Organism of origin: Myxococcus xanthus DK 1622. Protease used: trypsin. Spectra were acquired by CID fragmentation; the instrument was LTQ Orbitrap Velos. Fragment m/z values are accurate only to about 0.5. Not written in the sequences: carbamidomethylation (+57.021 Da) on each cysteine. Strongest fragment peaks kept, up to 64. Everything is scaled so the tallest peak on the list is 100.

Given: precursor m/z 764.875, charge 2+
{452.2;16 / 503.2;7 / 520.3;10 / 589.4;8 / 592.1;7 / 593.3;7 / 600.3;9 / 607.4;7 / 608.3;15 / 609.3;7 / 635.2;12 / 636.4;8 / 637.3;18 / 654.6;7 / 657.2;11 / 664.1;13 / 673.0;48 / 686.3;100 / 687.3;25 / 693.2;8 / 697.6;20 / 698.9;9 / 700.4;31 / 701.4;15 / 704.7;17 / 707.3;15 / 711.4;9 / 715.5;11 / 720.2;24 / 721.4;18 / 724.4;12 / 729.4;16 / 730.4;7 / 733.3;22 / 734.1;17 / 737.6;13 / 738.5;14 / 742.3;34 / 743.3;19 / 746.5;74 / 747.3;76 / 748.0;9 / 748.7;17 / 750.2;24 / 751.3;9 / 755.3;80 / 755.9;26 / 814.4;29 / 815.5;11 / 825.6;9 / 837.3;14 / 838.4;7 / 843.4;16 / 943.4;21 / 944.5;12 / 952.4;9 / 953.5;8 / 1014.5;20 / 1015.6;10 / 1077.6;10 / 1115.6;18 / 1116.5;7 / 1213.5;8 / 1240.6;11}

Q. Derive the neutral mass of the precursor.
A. Take the m/z, subtract 1.00728, multiply what remains by 2, and you get 1527.735 Da.

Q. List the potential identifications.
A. AIAGTTAEQPHYNR
Confidence: almost certain, 99%
Alternative assignments: none in contention

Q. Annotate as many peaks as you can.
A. y5 at 686.3 | y12++ at 673.0 | y6 at 814.4 | precursor-H2O++ at 755.9 | y5 isotope at 687.3 | y7 at 943.4 | y8 at 1014.5 | y11++ at 637.3 | y9 at 1115.6 | y3 at 452.2 | b9 at 843.4 | y13++ at 729.4 | y7 isotope at 944.5 | b8 at 715.5 | y6 isotope at 815.5 | b12 at 1240.6 | b11 at 1077.6 | y8 isotope at 1015.6 | y4 at 589.4 | y9 isotope at 1116.5

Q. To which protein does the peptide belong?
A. Lipoprotein (MXAN_1981, Q1DAV7), residues 303 to 316.

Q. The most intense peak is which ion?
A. Peak at m/z 686.3, assigned y5: the last 5 residues (PHYNR), charge 1+.

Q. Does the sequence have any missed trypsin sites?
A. Zero.

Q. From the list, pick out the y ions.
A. y3, y4, y5, y6, y7, y8, y9, y11, y12 and y13.